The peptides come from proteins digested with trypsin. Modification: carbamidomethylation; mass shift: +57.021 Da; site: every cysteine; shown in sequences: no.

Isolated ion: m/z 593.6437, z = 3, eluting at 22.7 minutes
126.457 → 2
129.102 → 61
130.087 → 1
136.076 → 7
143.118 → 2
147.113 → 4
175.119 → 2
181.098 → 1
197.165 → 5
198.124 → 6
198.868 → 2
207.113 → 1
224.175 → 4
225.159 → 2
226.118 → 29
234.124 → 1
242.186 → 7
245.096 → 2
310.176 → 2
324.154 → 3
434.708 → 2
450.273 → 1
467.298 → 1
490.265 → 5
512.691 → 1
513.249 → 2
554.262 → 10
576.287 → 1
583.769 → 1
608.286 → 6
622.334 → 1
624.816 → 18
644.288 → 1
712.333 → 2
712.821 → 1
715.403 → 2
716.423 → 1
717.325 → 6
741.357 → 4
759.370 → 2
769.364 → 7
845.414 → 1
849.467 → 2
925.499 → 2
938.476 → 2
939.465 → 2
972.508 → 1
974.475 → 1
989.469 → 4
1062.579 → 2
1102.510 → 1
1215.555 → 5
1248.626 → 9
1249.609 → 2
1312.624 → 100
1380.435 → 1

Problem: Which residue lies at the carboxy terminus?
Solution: Lysine (K)

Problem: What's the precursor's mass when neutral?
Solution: From (m/z − 1.00728) × 3 we get 1777.909 Da.

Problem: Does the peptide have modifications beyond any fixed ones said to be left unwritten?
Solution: Yes. Present: oxidation on M13.

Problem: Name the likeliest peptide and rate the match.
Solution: KLPQPPEGSKYPM[Oxidation]YK
Conf.: 0.99

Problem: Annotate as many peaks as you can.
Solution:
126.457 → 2 unknown
129.102 → 61 y1-H2O
130.087 → 1 y1-NH3
136.076 → 7 Imm-Y
143.118 → 2 unknown
147.113 → 4 y1
175.119 → 2 unknown
181.098 → 1 unknown
197.165 → 5 unknown
198.124 → 6 internal-PQ-CO
198.868 → 2 unknown
207.113 → 1 unknown
224.175 → 4 b2-H2O
225.159 → 2 b2-NH3
226.118 → 29 internal-PQ
234.124 → 1 unknown
242.186 → 7 b2
245.096 → 2 internal-PM[Oxidation]
310.176 → 2 y2
324.154 → 3 internal-PPE
434.708 → 2 unknown
450.273 → 1 b4-NH3
467.298 → 1 b4
490.265 → 5 y4-CH4SO
512.691 → 1 unknown
513.249 → 2 y13^3+
554.262 → 10 y4
576.287 → 1 y10-CH4SO^2+
583.769 → 1 unknown
608.286 → 6 y10^2+
622.334 → 1 unknown
624.816 → 18 unknown
644.288 → 1 unknown
712.333 → 2 y12-NH3^2+
712.821 → 1 unknown
715.403 → 2 unknown
716.423 → 1 unknown
717.325 → 6 y5
741.357 → 4 unknown
759.370 → 2 unknown
769.364 → 7 y13^2+
845.414 → 1 y6
849.467 → 2 unknown
925.499 → 2 unknown
938.476 → 2 unknown
939.465 → 2 unknown
972.508 → 1 unknown
974.475 → 1 unknown
989.469 → 4 y8
1062.579 → 2 b10
1102.510 → 1 unknown
1215.555 → 5 y10
1248.626 → 9 y11-CH4SO
1249.609 → 2 unknown
1312.624 → 100 y11
1380.435 → 1 unknown